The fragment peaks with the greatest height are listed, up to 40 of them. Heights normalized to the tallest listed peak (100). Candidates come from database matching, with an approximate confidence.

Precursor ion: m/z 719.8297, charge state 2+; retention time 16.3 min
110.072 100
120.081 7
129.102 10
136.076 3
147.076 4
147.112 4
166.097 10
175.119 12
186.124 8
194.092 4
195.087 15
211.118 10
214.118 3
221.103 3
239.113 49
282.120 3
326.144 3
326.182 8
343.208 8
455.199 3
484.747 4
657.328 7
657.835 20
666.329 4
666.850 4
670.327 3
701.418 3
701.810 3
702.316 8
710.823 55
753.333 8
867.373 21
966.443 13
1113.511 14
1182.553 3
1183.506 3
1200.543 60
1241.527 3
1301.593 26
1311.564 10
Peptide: HTSFVNSC[Carbamidomethyl]YPAR (confidence 99%)
Modified residues: carbamidomethylation on C8
Theoretical neutral mass: 1437.6459 Da
Precursor mass error: -0.8 ppm
Cleavages seen: 8 of 11
From protein: U5 small nuclear ribonucleoprotein 40 kDa protein (SNRNP40, Q96DI7)
Residues: 150-161
Protein's organism: Homo sapiens
Measured neutral mass: 1437.645 Da
Annotated peaks:
imm. H	110.07
y10	1200.54
p-H2O²⁺	710.82
b2	239.11
y11	1301.59
y7	867.37
y9	1113.51
y8	966.44
y1	175.12
a2	211.12
internal VN-CO	186.12
y6	753.33
y3-NH3	326.18
y3	343.21
imm. F	120.08
b4-H2O	455.20
imm. Y	136.08
internal VN	214.12
b2-H2O	221.10
y10-NH3	1183.51
b3	326.14

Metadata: Sample species: Homo sapiens. Sample conditions: run type: fraction series; strain: Hep3B; material: cells; health: hepatocellular carcinoma; method: Q Exactive, data-dependent LC-MS/MS; fraction: fraction 3. Fragmentation type: HCD.